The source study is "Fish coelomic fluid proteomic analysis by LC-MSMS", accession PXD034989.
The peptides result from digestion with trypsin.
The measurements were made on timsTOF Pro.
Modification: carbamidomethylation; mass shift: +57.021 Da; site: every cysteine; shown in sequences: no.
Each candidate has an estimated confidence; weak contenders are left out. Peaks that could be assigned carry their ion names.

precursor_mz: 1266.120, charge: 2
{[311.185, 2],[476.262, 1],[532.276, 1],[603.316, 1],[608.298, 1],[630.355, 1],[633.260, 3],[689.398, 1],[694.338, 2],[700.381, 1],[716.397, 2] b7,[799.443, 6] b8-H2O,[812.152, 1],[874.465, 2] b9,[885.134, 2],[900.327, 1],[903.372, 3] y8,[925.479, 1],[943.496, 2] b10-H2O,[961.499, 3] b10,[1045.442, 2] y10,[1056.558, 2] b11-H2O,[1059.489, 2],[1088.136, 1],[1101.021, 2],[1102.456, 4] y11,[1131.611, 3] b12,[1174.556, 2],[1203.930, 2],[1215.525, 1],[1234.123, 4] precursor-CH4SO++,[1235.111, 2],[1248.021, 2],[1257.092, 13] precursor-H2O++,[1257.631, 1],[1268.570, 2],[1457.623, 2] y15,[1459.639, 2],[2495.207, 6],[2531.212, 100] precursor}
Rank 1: LAFVDVATGSLGQGLGAACGM(ox)AYTGK
Conf.: probable
PTMs: oxidation on M21; Molecular formula: C109H175N29O36S2; Monoisotopic mass: 2530.2196 Da; Share of listed intensity explained: 76%; Cleavages seen: 8 of 25; Order not shown by the fragments: L1-A7, T8-G9, Q13-L15, C19-K26